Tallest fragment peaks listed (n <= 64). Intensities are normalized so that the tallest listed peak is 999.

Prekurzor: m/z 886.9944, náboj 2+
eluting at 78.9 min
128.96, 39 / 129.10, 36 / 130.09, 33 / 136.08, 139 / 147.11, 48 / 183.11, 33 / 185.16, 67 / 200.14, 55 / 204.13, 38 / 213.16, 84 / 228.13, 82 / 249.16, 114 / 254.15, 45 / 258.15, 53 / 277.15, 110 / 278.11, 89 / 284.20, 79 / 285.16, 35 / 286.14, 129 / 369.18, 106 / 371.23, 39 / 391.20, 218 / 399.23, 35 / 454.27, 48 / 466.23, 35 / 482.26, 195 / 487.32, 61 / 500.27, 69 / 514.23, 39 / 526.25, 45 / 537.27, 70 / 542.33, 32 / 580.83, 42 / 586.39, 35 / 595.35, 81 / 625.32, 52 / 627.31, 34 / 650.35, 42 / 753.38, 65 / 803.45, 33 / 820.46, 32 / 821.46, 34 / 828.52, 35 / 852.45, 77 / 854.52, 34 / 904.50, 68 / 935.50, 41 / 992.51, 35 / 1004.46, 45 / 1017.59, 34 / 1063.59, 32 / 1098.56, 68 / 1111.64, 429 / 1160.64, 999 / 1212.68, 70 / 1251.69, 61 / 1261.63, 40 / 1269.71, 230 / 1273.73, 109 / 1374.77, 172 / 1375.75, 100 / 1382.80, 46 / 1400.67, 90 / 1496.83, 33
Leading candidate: DGIITLPSGLQYQVIR, probability 90%
Chemical formula: C80H133N21O24
Calculated mass: 1771.9832 Da
Matched intensity: 43%
Backbone bonds with an ion: 5 of 15
Species: Segatella baroniae
Neutral mass: 1771.974 Da
Residues whose order the peaks leave open: D1-I3, S8-R16
Ion assignments: 1063.59 (y9+); 1160.64 (y10+); 580.83 (y10++); 1273.73 (y11+); 1374.77 (y12+); 286.14 (b3+); 399.23 (b4+); 500.27 (b5+); 482.26 (b5-H2O+); 595.35 (b6-H2O+); 258.15 (a3+); 371.23 (a4+); 284.20 (int(GII)); 391.20 (int(YQV)); 136.08 (imm Y)

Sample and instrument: The sample originates from Segatella baroniae B14. Sample conditions: strain: B14; material: cells; medium: M2-B. Protein digestion was performed with trypsin. Setup: Q Exactive HF, HCD.